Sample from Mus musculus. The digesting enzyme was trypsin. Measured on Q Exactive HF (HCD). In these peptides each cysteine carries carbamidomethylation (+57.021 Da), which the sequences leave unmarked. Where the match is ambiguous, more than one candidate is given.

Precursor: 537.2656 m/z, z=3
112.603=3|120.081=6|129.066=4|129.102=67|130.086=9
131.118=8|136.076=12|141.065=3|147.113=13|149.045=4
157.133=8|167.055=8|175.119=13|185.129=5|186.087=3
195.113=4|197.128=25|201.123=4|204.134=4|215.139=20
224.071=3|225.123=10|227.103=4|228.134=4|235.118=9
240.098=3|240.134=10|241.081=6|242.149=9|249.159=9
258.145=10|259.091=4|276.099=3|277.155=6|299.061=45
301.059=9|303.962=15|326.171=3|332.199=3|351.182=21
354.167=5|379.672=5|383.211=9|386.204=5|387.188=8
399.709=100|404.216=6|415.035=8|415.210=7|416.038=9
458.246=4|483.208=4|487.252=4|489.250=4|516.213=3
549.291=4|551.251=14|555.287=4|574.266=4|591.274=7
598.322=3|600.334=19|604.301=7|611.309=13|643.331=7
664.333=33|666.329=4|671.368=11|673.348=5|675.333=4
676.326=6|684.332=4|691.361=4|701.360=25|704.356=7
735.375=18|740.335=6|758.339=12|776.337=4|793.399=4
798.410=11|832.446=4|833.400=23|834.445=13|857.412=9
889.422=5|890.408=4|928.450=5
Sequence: ELEEKM(+15.99)VALM(+15.99)QEK (0.99)
Elemental formula: C67H116N16O25S2 | Explained intensity: 35% | Cleavages seen: 8 of 12 | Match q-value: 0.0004 | Measured neutral mass: 1608.775 Da | Order not shown by the fragments: E1-L2, K5-M6, Q11-E12
Fragment ions: 129.10 -> y1-H2O, 130.09 -> y1-NH3, 147.11 -> y1, 215.14 -> a2, 225.12 -> b2-H2O, 258.15 -> y2-H2O, 354.17 -> b3-H2O, 379.67 -> b6-H2O++, 386.20 -> y3-H2O, 387.19 -> y3-NH3, 404.22 -> y3, 483.21 -> b4-H2O, 487.25 -> y4-CH4SO, 551.25 -> y4, 555.29 -> y9++, 600.33 -> y5-CH4SO, 611.31 -> b5-H2O, 664.33 -> y5, 675.33 -> y11-H2O++, 684.33 -> y11++, 735.38 -> y6, 758.34 -> b6-H2O, 776.34 -> b6, 834.45 -> y7, 857.41 -> b7-H2O, 928.45 -> b8-H2O